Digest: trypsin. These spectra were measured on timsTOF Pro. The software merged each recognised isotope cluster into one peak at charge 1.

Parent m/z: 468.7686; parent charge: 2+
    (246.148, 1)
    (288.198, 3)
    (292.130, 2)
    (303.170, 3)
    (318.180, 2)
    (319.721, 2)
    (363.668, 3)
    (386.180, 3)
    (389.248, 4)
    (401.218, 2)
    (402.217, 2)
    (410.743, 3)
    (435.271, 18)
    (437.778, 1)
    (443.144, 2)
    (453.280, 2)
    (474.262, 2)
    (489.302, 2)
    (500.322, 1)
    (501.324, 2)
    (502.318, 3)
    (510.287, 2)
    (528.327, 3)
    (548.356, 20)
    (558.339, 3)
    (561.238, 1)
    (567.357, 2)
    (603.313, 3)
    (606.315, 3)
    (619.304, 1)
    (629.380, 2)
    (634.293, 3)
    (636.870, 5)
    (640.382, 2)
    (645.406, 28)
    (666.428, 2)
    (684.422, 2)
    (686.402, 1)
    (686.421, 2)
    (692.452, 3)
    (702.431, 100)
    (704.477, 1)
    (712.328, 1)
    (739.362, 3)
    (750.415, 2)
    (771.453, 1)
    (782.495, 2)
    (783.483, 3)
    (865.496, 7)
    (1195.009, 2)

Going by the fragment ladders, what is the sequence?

For the precursor at m/z 468.7686 in charge state 2+, the neutral mass is 935.523 Da.

y ladder from the C-terminus, baseline water + proton = 19.018:
y ion 435.271: +416.253 = a gap, not read here
y ion 548.356: +113.085 = L/I
y ion 645.406: +97.050 = P
y ion 702.431: +57.025 = G
y ion 865.496: +163.065 = Y
Whole peptide (MH+) minus the last y ion: 71.03 = A

Together the steps give AYGPL[416.253], with each open stretch written as its mass. L = Leu or Ile.

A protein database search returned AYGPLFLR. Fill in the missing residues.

Gap 416.253 -> FLR (416.254)
Peptide mass: 935.523 Da (calculated).

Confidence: near certain, 99%
What each peak is:
702.431	y6
645.406	y5
548.356	y4
435.271	y3
865.496	y7
292.130	b3